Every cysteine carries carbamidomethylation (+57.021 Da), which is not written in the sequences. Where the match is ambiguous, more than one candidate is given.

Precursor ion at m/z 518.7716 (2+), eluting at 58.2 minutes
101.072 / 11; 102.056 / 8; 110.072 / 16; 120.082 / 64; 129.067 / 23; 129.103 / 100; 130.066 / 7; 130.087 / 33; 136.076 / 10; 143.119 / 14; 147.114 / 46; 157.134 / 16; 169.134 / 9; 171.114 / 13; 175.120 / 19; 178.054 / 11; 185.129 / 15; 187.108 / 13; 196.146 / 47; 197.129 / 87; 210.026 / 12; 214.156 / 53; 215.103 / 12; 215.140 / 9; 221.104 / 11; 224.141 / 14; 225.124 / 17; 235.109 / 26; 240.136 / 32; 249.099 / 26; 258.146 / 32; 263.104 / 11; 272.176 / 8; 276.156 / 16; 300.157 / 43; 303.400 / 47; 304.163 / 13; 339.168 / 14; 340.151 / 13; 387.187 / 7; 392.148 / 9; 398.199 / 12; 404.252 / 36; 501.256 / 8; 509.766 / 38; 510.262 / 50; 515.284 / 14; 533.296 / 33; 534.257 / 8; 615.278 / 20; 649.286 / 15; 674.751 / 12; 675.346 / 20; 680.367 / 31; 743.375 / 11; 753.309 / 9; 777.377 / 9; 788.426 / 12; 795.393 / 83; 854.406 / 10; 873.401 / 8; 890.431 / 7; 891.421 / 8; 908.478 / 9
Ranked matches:
1. QIDFEKEK [99%]
Modifications: none; Formula: C46H73N11O16; Precursor mass error: +4.8 ppm; Intensity explained: 58%; Cleavages seen: 7 of 7; From protein: Serine/threonine-protein phosphatase Pgam5, mitochondrial (Pgam5, O46084); Position in protein: 152-159; Protein's organism: Drosophila melanogaster
Peak annotations: 101.072 (a1); 102.056 (imm(E)); 120.082 (imm(F)); 129.103 (y1-H2O); 130.087 (y1-NH3); 147.114 (y1); 214.156 (a2); 224.141 (b2-H2O); 225.124 (b2-NH3); 235.109 (int. DF-CO); 258.146 (y2-H2O); 263.104 (int. DF); 276.156 (y2); 339.168 (b3-H2O); 340.151 (b3-NH3); 387.187 (int. EKE); 392.148 (int. DFE); 398.199 (y6 2+); 404.252 (y3); 509.766 (precursor-H2O 2+); 510.262 (precursor-NH3 2+); 515.284 (y4-H2O); 533.296 (y4); 534.257 (int. FEKE); 615.278 (b5-H2O); 680.367 (y5); 743.375 (b6-H2O); 777.377 (y6-H2O); 795.393 (y6); 873.401 (b7-NH3); 890.431 (b7); 908.478 (y7)

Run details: Sampled organism(s): Drosophila melanogaster. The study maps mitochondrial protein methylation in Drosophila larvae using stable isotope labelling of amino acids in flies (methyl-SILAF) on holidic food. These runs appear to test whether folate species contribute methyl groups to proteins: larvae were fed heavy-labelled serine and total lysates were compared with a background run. Digestion of the proteins employed trypsin. Fragmentation = HCD.